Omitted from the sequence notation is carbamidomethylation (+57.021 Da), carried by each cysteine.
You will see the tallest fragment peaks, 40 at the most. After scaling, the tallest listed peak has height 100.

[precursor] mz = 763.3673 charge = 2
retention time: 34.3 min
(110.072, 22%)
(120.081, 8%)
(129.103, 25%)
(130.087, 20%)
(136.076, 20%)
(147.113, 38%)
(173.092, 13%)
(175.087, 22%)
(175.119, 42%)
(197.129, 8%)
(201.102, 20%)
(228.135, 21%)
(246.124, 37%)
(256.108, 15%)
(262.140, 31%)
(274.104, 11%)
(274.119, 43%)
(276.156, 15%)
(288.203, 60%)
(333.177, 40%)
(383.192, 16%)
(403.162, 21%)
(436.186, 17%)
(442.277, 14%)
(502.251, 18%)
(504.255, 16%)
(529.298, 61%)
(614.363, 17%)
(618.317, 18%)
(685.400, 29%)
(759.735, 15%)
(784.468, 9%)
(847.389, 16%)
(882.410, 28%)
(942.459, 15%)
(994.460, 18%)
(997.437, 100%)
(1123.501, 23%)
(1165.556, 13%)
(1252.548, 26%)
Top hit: DRYYGINDPVADK
Posterior probability: 90%
Alternatives: none in contention
Chemical formula: C67H100N18O23
Theoretical neutral mass: 1524.7209 Da
Bonds covered: 5 of 12
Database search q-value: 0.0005
Taxon: Homo sapiens
Measured neutral mass: 1524.720 Da
Peak assignments: {"147.11": "y(1)", "262.14": "y(2)", "333.18": "y(3)", "529.30": "y(5)", "882.41": "b(7)", "997.44": "b(8)", "129.10": "y(1)-H2O", "130.09": "y(1)-NH3", "383.19": "int DPVA", "136.08": "Imm-Y"}

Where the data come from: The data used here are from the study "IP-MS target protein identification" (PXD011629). The sample: material: SDS-PAGE gel band of immunoprecipitate; treatment: immunoprecipitation with monoclonal antibody; extract: antibody pull-down, in-gel digest. The enzyme used for digestion was trypsin. Spectra were acquired by HCD fragmentation.